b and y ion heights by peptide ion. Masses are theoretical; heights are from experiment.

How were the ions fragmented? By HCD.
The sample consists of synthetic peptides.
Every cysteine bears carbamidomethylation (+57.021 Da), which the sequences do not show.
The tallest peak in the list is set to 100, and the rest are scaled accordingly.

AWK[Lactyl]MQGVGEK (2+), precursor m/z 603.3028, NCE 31
147.113;73 (y1)
258.124;57 (b2)
276.155;54 (y2)
309.166;6 (y6^2)
333.177;27 (y3)
359.173;17 (b5^2)
432.245;8 (y4)
437.218;1 (b7^2)
458.240;24 (b3)
474.745;7 (y8^2)
489.267;20 (y5)
530.250;4 (b9^2)
567.784;12 (y9^2)
589.280;1 (b4)
617.325;20 (y6)
748.366;62 (y7)
774.360;2 (b6)
930.450;21 (b8)
948.482;100 (y8)
1059.493;2 (b9)
1134.561;2 (y9)

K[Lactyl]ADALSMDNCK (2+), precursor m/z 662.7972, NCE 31
147.113;45 (y1)
272.160;64 (b2)
387.187;100 (b3)
458.225;39 (b4)
469.707;4 (y8^2)
562.739;1 (y10^2)
571.309;6 (b5)
667.254;1 (y5)
867.370;2 (y7)
1018.451;7 (b9)

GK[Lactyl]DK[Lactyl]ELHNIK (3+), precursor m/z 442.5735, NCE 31
147.113;87 (y1)
187.090;2 (b3^2)
256.153;18 (y4^2)
258.145;38 (b2)
260.197;9 (y2)
287.148;14 (b4^2)
312.695;12 (y5^2)
373.172;20 (b3)
374.240;28 (y3)
408.211;30 (b6^2)
476.740;2 (b7^2)
477.274;21 (y7^2)
511.299;39 (y4)
534.788;100 (y8^2)
624.383;8 (y5)
634.846;1 (y9^2)
702.330;7 (b5)
753.425;16 (y6)
815.415;7 (b6)
952.473;3 (b7)

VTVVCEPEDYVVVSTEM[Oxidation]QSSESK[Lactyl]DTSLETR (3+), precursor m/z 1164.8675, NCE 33
175.119;36 (y1)
201.123;25 (b2)
276.167;100 (y2)
300.192;27 (b3)
399.260;19 (b4)
405.209;74 (y3)
518.293;36 (y4)
605.325;52 (y5)
706.373;80 (y6)
821.400;70 (y7)
1021.516;47 (y8)
1108.548;99 (y9)
1237.591;53 (y10)
1324.623;85 (y11)
1411.655;92 (y12)
1539.713;22 (y13)
1686.749;14 (y14)

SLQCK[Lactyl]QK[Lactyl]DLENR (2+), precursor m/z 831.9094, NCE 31
175.119;100 (y1)
201.123;73 (b2)
289.162;58 (y2)
329.182;54 (b3)
418.204;12 (y3)
489.213;6 (b4)
531.289;51 (y4)
587.807;12 (y8^2)
646.315;59 (y5)
687.832;21 (b10^2)
846.432;29 (y6)
974.490;29 (y7)
1017.503;10 (b7)

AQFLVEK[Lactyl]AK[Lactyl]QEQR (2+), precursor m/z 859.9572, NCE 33
175.119;20 (y1)
200.103;64 (b2)
303.178;13 (y2)
347.171;56 (b3)
432.220;10 (y3)
460.255;15 (b4)
516.278;2 (y7^2)
559.324;5 (b5)
560.279;19 (y4)
688.366;3 (b6)
760.395;27 (y5)
760.409;27 (y11^2)
824.439;1 (y12^2)
831.432;51 (y6)
888.483;2 (b7)
1031.548;42 (y7)
1160.591;100 (y8)
1259.659;70 (y9)
1372.743;27 (y10)
1519.812;25 (y11)